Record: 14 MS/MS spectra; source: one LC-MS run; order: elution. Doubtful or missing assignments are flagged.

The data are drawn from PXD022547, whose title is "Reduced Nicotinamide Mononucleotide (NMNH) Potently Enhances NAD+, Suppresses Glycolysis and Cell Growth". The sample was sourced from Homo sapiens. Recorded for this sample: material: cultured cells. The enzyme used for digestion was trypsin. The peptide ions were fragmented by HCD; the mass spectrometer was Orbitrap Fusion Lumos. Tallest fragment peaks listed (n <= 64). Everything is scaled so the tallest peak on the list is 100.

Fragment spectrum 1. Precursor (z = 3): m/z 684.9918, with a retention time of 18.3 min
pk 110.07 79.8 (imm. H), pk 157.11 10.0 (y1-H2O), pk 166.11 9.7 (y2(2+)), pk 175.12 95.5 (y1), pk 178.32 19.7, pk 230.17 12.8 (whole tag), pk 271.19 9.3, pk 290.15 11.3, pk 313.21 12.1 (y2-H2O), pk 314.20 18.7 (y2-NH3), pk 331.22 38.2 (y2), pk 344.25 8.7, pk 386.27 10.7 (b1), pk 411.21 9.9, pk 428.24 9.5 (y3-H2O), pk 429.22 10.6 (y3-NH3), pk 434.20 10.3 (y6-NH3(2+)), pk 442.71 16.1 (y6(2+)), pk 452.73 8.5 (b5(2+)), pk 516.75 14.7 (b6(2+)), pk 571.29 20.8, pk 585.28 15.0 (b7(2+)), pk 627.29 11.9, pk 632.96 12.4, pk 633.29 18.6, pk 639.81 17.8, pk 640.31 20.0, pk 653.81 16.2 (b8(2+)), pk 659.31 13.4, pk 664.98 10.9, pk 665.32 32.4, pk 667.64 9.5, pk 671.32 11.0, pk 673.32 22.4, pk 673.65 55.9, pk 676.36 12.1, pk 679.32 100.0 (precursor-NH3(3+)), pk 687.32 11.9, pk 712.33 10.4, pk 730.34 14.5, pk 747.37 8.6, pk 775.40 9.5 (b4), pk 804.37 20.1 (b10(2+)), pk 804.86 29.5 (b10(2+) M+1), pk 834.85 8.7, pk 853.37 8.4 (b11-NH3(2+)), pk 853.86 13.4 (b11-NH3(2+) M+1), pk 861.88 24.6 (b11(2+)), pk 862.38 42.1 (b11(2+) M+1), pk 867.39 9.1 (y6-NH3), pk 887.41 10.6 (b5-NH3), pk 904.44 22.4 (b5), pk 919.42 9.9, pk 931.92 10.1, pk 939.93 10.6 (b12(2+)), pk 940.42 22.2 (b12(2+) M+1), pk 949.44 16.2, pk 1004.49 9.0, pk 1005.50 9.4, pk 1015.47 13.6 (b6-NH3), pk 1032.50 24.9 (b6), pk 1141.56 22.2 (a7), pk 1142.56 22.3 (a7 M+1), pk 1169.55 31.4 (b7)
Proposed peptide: [TMT6plex]-RMEEEQHHWDDRR (confidence 0.99)
Theoretical neutral mass: 2051.9547 Da | Precursor mass error: -0.5 ppm | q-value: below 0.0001 | Organism: Homo sapiens | Residues the ladder does not order: M2-E4, W9-D10

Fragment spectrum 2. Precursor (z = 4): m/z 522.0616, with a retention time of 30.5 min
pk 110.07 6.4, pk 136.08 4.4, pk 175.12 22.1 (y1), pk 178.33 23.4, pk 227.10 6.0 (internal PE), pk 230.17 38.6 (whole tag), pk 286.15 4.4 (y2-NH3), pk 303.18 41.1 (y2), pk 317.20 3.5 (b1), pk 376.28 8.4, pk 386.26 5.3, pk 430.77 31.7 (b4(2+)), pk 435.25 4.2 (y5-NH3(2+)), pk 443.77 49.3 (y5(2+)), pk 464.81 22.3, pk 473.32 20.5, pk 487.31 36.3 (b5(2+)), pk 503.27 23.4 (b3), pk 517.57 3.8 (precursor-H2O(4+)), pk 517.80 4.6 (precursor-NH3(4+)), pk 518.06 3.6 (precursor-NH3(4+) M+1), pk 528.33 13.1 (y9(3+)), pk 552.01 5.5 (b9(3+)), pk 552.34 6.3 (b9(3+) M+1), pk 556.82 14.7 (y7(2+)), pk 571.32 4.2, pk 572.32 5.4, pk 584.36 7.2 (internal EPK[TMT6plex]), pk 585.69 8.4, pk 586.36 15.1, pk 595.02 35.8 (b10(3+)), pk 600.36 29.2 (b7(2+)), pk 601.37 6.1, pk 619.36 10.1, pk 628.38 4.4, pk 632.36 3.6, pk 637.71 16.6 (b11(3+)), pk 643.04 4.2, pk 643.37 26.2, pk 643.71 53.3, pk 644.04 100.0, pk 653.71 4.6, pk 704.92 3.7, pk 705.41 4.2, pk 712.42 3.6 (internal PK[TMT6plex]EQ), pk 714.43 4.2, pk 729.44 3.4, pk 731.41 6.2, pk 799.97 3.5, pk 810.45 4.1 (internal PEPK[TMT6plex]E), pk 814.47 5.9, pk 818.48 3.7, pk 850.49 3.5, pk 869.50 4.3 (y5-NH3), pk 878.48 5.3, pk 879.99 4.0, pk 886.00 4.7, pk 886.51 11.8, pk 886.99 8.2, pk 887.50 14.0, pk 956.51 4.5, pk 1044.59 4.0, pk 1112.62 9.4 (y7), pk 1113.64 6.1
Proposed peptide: [TMT6plex]-SADK[TMT6plex]IPEPK[TMT6plex]EQR (confidence 0.99)
Theoretical neutral mass: 2084.2198 Da | Precursor mass error: -1.2 ppm | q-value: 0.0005 | Organism: Homo sapiens | Residues the ladder does not order: A2-D3, P6-E7, P8-K9

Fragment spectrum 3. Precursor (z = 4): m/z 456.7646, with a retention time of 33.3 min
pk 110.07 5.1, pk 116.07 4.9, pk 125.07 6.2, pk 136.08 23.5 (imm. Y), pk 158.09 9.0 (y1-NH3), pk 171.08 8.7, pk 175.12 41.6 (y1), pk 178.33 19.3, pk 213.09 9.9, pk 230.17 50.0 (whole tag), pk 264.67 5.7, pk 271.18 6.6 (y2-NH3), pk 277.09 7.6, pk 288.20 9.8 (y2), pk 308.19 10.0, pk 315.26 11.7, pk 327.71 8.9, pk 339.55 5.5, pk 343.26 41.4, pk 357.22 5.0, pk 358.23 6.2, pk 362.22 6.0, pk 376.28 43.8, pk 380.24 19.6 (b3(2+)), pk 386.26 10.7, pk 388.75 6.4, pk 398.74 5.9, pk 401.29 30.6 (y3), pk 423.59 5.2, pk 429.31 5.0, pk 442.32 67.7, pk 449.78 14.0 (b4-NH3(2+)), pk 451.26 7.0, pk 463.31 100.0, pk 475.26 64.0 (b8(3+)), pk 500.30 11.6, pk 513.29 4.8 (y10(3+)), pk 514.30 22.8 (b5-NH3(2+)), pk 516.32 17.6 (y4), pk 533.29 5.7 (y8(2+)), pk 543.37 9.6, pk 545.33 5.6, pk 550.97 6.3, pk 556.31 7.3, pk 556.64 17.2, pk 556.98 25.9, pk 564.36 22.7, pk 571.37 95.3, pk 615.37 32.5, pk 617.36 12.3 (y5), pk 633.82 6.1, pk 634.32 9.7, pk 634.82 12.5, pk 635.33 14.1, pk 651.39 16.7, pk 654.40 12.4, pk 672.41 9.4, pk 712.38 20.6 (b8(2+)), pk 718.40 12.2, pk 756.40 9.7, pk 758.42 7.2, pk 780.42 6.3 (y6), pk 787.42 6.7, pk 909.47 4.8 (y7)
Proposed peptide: [TMT6plex]-GK[TMT6plex]DREYTDIIR (confidence 0.99)
Theoretical neutral mass: 1823.0307 Da | Precursor mass error: -0.8 ppm | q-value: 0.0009 | Organism: Homo sapiens | Residues the ladder does not order: K2-D3
Further peaks fit a co-eluting peptide: [TMT6plex]-IVEM[Oxidation]STSK[TMT6plex]/3 at m/z 456.93, with y1 376.28, b2 442.32, y2 463.31, y3 564.36, b3 571.37, y4 651.39, b4 718.40

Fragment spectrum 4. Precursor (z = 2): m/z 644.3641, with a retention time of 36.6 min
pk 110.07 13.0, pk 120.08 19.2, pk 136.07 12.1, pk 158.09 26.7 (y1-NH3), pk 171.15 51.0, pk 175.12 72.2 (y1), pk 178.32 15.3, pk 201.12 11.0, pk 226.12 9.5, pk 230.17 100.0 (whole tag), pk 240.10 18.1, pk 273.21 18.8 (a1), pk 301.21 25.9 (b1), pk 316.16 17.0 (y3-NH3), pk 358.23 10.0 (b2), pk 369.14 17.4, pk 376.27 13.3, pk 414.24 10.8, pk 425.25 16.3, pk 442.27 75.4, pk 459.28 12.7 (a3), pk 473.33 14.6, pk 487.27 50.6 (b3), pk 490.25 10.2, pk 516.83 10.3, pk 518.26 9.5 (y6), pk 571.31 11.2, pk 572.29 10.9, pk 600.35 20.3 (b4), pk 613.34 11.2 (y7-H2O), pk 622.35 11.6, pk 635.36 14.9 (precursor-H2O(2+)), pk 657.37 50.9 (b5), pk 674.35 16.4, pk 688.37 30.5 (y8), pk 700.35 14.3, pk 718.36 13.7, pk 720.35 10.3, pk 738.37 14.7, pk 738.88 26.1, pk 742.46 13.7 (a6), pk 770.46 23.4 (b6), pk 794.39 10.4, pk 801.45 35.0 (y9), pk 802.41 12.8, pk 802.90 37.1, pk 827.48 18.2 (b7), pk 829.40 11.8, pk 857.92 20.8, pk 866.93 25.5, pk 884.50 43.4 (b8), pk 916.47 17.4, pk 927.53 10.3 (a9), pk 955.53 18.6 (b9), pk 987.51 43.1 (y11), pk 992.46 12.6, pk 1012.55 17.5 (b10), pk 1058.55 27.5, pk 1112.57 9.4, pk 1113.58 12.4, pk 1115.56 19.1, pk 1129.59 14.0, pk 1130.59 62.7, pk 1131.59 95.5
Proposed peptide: [TMT6plex]-AGELGLGGAGTR (confidence 0.99)
Theoretical neutral mass: 1286.7146 Da | Precursor mass error: -0.7 ppm | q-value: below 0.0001 | Organism: Homo sapiens | Residues the ladder does not order: none

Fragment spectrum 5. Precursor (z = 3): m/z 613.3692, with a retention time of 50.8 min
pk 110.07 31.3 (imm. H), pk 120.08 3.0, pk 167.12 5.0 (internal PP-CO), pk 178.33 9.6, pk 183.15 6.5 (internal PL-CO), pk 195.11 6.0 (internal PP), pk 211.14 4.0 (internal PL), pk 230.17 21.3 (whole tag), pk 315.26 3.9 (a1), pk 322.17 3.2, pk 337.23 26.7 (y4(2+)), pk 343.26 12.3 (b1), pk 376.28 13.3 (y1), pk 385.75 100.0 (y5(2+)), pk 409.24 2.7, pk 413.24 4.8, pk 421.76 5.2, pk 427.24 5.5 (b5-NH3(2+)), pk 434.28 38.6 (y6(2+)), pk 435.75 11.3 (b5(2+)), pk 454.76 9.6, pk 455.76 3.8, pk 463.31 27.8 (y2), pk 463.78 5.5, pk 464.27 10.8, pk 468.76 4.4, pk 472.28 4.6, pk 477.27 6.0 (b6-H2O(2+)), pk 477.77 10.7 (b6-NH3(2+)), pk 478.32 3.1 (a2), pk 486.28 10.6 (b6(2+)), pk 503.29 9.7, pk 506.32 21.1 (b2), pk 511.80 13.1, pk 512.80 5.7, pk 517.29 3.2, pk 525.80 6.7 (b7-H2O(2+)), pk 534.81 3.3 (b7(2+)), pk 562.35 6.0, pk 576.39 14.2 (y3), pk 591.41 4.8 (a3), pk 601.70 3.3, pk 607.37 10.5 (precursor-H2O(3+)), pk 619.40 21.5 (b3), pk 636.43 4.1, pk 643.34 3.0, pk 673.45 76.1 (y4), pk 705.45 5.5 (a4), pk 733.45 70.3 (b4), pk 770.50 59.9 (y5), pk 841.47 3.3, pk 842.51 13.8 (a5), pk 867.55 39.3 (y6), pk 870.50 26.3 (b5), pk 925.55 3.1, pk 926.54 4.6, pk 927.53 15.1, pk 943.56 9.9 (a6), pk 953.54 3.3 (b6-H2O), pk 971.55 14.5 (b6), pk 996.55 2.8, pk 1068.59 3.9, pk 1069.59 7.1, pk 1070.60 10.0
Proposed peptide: [TMT6plex]-LYINHTPPPLSK[TMT6plex] (confidence 0.99)
Theoretical neutral mass: 1837.0867 Da | Precursor mass error: -0.5 ppm | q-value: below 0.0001 | Organism: Homo sapiens | Residues the ladder does not order: none

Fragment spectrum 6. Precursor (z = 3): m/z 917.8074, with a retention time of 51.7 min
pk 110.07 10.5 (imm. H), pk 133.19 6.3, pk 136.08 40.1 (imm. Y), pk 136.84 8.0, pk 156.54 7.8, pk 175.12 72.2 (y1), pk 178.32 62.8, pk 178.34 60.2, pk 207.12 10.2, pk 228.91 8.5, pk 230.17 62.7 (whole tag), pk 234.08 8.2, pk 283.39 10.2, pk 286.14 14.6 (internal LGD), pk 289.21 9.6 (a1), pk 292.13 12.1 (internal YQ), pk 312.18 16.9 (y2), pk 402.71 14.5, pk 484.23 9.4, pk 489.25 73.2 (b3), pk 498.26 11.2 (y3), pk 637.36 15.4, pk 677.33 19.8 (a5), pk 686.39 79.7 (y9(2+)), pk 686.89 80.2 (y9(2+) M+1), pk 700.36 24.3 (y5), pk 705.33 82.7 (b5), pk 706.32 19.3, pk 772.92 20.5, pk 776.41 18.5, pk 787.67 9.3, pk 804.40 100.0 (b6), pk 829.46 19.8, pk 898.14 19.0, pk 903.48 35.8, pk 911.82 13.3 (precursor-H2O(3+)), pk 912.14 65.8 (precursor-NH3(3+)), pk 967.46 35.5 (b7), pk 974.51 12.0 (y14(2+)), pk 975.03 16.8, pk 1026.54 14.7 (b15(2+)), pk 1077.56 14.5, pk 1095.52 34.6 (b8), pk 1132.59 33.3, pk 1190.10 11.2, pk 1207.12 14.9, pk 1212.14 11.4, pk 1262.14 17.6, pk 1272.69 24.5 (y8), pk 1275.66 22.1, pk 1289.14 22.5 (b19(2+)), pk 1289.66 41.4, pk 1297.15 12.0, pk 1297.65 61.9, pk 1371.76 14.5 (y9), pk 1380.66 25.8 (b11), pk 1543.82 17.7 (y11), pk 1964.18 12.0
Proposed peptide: [TMT6plex]-SGDSEVYQLGDVSQK[TMT6plex]TTWHR (confidence 0.99)
Theoretical neutral mass: 2750.4030 Da | Precursor mass error: -0.9 ppm | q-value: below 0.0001 | Organism: Homo sapiens | Residues the ladder does not order: S1-D3, S4-E5, G10-D11, S13-K15

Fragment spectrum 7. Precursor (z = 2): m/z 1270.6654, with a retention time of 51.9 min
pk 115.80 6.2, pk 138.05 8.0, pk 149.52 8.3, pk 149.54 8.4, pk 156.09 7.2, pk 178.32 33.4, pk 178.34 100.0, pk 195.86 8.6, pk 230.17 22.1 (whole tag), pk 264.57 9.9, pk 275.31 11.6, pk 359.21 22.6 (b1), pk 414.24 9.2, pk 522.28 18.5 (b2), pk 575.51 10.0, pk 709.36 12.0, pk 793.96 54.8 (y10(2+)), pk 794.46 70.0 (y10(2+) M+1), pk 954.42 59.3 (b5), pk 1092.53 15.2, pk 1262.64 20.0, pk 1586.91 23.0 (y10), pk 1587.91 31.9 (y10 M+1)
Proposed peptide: [TMT6plex]-EYWMDPEGEMK[TMT6plex]PGRK[TMT6plex] (confidence 0.60)

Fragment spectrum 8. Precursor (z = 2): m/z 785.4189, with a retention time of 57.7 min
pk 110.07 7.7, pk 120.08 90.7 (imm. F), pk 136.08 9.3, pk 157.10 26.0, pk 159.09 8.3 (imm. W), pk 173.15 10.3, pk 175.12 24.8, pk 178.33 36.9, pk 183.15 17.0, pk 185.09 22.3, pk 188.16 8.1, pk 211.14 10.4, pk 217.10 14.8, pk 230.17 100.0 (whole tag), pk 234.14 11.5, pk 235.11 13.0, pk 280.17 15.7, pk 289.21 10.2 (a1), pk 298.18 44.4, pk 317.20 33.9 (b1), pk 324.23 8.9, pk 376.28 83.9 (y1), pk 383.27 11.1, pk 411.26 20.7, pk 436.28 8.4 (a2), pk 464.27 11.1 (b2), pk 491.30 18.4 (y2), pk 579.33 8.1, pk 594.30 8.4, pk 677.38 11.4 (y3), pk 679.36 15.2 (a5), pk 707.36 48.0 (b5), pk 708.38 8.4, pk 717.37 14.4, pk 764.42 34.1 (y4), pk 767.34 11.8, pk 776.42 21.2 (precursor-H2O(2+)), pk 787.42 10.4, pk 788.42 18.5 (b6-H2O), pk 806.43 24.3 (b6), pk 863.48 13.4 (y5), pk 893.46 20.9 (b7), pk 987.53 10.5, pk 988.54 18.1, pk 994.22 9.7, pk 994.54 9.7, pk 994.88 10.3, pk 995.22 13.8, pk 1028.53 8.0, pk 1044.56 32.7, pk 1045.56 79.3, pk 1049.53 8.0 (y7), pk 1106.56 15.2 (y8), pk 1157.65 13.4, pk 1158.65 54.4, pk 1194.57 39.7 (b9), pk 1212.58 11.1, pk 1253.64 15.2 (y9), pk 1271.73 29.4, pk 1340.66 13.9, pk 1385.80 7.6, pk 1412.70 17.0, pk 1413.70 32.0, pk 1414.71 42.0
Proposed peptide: [TMT6plex]-SFGGEVSWDK[TMT6plex] (confidence 0.99)
Theoretical neutral mass: 1568.8241 Da | Precursor mass error: -0.5 ppm | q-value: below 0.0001 | Organism: Homo sapiens | Residues the ladder does not order: G4-E5

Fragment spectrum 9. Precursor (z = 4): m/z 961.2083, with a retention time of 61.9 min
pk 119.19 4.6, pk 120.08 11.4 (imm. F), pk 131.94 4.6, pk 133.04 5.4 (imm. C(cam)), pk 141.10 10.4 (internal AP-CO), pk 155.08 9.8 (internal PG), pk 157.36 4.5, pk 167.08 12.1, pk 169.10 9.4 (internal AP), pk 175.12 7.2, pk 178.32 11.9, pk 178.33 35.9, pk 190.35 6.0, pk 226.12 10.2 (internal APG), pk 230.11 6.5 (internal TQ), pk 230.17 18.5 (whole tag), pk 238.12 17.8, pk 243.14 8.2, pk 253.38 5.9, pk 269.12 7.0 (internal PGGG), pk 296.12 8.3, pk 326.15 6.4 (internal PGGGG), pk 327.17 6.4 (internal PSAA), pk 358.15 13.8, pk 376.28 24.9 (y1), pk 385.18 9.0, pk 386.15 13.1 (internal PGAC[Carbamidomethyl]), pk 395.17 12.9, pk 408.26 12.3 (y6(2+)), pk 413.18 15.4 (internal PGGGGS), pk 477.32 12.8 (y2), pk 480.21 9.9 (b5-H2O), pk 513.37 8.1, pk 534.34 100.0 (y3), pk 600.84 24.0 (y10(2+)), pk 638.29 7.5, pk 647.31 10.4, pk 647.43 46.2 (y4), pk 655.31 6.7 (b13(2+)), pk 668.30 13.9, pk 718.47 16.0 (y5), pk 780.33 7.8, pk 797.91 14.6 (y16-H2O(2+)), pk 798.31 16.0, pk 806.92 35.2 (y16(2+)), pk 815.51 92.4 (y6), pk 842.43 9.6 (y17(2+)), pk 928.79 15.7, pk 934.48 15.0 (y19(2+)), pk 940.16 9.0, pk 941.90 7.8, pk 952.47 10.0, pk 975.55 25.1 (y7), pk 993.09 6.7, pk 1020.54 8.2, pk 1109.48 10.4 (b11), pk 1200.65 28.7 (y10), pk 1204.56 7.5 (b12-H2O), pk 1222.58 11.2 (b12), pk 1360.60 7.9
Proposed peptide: [Acetyl]-AEPSAATQSHSISSSSFGAEPSAPGGGGSPGAC[Carbamidomethyl]PALGTK[TMT6plex] (confidence 0.90)
Theoretical neutral mass: 3840.8064 Da | Precursor mass error: -0.6 ppm | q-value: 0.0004 | Organism: Homo sapiens | Residues the ladder does not order: A1-S11, S14-E20, P21-S22, P24-S29, P30-A32

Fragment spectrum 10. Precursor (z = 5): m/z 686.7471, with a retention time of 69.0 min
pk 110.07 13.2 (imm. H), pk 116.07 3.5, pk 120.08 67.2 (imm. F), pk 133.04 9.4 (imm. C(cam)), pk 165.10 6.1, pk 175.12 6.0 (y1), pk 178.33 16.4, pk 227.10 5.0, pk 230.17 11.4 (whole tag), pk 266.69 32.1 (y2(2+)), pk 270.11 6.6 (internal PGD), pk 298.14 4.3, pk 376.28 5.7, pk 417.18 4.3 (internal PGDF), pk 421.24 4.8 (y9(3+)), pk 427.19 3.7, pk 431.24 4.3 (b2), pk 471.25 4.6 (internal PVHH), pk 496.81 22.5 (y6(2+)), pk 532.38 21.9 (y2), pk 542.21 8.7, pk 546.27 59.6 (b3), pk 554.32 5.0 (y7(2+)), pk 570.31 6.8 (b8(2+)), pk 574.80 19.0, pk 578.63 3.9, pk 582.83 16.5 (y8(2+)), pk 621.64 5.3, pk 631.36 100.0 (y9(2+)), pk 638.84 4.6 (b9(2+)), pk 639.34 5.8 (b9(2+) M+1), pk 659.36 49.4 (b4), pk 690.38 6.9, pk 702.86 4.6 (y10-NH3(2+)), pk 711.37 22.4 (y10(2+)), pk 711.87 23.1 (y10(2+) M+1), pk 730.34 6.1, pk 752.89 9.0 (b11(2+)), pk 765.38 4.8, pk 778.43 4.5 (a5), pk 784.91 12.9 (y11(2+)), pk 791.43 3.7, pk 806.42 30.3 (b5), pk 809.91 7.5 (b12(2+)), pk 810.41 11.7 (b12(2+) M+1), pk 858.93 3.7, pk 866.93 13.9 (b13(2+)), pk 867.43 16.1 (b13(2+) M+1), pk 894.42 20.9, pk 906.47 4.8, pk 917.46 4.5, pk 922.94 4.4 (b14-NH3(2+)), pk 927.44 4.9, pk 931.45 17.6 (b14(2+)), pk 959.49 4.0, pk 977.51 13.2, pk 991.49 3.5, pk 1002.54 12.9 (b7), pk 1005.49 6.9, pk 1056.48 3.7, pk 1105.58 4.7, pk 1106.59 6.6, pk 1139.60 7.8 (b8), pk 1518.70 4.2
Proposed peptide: [TMT6plex]-SNDLFPVHHLDNNEFC[Carbamidomethyl]PGDFVVDK[TMT6plex]R (confidence 0.99)
Theoretical neutral mass: 3428.6978 Da | Precursor mass error: +0.4 ppm | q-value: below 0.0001 | Organism: Homo sapiens | Residues the ladder does not order: S1-N2, P6-V7, L10-D11, F20-D23

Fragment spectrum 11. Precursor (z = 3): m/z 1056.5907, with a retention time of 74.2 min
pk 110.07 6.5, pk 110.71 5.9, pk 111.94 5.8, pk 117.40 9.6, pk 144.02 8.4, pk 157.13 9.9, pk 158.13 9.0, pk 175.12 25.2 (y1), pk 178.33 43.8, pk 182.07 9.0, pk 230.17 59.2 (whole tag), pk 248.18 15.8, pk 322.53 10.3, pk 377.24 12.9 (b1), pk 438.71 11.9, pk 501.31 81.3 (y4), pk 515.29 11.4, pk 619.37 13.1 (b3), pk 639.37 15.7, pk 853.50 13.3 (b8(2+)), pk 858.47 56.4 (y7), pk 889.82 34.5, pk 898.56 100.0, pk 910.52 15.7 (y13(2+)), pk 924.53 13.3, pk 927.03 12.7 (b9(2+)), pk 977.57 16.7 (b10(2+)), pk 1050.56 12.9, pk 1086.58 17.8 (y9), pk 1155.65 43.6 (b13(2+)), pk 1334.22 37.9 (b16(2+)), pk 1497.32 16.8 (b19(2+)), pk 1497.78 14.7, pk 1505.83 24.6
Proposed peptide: [TMT6plex]-FIEENK[TMT6plex]EK[TMT6plex]FTQLDLEDVQVR (confidence 0.99)
Theoretical neutral mass: 3166.7483 Da | Precursor mass error: +0.6 ppm | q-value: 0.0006 | Organism: Homo sapiens | Residues the ladder does not order: I2-E3, E4-E7, L12-D13, L14-D16, V17-V19

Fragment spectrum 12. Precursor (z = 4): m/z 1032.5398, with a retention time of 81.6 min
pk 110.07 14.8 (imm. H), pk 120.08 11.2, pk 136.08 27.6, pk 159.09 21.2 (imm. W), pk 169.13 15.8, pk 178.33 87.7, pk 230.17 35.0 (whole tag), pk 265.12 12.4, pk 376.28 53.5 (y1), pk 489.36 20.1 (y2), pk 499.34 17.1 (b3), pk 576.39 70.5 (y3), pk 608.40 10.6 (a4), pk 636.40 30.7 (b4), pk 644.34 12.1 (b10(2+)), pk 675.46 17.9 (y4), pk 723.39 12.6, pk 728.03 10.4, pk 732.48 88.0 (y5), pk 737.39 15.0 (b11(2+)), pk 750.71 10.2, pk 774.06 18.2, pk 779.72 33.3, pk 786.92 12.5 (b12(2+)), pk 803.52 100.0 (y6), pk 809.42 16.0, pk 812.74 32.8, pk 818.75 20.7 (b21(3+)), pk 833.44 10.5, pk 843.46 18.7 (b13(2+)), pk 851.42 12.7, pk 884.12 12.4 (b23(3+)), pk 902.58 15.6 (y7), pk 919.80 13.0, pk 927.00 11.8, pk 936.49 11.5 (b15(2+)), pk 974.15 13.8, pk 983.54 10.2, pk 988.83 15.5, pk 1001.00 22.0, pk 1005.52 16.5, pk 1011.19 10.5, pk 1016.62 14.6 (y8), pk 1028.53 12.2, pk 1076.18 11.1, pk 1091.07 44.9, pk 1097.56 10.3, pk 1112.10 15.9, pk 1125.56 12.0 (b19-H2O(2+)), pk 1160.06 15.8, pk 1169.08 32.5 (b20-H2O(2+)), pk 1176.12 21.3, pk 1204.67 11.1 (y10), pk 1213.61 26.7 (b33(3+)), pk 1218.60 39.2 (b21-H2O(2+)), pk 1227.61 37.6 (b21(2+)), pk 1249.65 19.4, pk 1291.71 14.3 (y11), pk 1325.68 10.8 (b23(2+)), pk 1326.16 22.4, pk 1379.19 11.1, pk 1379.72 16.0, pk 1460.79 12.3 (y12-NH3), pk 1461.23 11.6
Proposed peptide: [TMT6plex]-LGVHPLSC[Carbamidomethyl]HGWVLGEHGDSSVPVWSGMNVAGVSLK[TMT6plex] (confidence 0.99)
Theoretical neutral mass: 4126.1287 Da | Precursor mass error: +0.3 ppm | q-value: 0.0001 | Organism: Homo sapiens | Residues the ladder does not order: L1-V3, P5-G10, G14-E15, H16-V21, P22-V23, G26-M27

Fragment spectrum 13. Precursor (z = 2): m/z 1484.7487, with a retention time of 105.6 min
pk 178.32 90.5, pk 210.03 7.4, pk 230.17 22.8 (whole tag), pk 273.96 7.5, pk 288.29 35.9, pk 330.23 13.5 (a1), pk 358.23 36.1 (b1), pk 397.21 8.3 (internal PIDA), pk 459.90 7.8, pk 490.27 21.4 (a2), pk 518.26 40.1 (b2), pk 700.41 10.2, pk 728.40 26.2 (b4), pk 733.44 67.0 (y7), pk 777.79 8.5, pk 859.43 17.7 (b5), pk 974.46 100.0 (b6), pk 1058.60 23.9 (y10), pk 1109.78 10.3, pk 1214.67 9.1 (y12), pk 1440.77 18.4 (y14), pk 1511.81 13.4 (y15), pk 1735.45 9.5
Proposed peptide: [TMT6plex]-QC[Carbamidomethyl]PIMDPAWEAPEGVPIDAIIFGGR (confidence 0.90)
Theoretical neutral mass: 2967.4826 Da | Precursor mass error: +0.1 ppm | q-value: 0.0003 | Organism: Homo sapiens | Residues the ladder does not order: P3-I4, P7-E10, P12-E13, G14-V15, P16-D18, A19-R25

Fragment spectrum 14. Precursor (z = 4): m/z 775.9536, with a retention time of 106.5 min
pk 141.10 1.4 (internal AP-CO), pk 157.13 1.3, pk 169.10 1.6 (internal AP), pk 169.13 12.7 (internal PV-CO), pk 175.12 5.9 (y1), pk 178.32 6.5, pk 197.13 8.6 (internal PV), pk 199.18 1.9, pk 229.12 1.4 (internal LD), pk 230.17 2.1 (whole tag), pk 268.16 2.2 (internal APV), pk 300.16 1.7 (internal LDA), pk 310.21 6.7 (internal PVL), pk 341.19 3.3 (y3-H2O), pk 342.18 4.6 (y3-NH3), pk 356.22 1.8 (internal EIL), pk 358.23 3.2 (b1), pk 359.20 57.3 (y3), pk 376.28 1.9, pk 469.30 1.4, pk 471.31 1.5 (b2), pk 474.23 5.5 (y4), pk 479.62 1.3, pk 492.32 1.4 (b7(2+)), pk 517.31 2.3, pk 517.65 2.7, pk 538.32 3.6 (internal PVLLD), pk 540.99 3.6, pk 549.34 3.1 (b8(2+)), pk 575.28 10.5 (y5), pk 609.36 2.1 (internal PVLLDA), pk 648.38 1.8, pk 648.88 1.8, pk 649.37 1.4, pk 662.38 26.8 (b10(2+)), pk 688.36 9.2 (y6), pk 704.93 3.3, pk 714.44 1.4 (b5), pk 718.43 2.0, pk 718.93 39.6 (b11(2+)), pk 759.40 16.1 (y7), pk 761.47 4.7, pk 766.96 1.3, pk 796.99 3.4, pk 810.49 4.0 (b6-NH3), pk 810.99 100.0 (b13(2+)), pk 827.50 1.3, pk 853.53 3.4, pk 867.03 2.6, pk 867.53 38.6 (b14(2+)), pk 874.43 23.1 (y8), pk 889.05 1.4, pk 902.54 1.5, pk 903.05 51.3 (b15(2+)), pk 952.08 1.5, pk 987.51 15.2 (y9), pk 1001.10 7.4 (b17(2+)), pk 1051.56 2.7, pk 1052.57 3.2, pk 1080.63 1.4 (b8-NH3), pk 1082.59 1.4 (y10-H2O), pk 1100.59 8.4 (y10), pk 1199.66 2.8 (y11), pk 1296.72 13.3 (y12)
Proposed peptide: [TMT6plex]-QIGSVIRNPEILAIAPVLLDALTDPSR (confidence 0.99)
Theoretical neutral mass: 3099.7859 Da | Precursor mass error: -0.2 ppm | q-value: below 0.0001 | Organism: Homo sapiens | Residues the ladder does not order: G3-V5, I6-R7, P9-E10, L12-A13, P25-S26